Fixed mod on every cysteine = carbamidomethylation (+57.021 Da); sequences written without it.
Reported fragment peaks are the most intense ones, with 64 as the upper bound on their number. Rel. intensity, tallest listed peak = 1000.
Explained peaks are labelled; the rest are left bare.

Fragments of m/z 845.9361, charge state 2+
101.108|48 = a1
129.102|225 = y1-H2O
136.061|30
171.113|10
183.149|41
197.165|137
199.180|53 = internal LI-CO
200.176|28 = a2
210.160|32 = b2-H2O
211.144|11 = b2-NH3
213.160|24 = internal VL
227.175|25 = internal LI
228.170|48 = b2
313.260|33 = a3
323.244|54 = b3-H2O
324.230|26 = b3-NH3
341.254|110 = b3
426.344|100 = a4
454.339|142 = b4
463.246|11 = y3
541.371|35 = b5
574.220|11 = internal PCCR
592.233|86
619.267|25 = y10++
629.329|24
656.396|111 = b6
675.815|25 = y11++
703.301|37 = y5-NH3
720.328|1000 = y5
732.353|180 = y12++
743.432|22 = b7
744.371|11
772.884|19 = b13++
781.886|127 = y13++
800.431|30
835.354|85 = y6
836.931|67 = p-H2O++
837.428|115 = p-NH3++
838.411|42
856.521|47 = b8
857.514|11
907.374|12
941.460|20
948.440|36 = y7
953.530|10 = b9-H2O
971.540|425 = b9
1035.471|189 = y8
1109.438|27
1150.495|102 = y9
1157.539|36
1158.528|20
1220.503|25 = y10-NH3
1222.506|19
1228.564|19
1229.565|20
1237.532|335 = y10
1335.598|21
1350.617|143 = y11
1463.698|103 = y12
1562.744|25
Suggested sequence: KVLISDSLDPCCRK
Assignment confidence: 0.99
Error: +2.0 ppm | Bond coverage: 11 of 13 | Protein match: D-3-phosphoglycerate dehydrogenase (PHGDH, O43175) | Organism: Homo sapiens | Neutral mass: 1689.858 Da | Residues whose order the peaks leave open: P10-C11, C12-R13

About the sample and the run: Taxon: Homo sapiens. The proteins had been digested by trypsin. Fragmentation technique: HCD.